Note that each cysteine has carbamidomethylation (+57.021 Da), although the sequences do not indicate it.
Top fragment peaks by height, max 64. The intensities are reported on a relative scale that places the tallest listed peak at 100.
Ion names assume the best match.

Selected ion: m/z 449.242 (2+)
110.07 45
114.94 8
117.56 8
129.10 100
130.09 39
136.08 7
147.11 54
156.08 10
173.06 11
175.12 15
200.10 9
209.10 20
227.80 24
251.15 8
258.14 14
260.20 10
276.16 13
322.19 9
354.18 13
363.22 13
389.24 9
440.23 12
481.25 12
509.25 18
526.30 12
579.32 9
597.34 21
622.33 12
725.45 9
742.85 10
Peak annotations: {"imm(H)": 110.07, "y1-H2O": 129.10, "y1-NH3": 130.09, "y1": 147.11, "b2": 173.06, "internal-AH": 209.10, "internal-HI": 251.15, "y2-H2O": 258.14, "y2": 276.16, "internal-AHI": 322.19, "b4-H2O": 354.18, "y6²⁺": 363.22, "y3": 389.24, "precursor-H2O²⁺": 440.23, "a5": 481.25, "b5": 509.25, "y4": 526.30, "y5-H2O": 579.32, "y5": 597.34, "b6": 622.33}
Candidates: {"GDKAHIEK": "99%"}
PTMs: none; Elemental formula: C38H64N12O13; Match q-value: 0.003; Protein match: 60 kDa heat shock protein, mitochondrial (Hspd1, P63038); Species: Mus musculus; Neutral mass: 896.469 Da

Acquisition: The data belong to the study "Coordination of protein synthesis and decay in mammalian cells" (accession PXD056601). Species sampled: Mus musculus. Cleaved with trypsin. The fragmentation method was HCD, and the measurements were made on Orbitrap Exploris 480.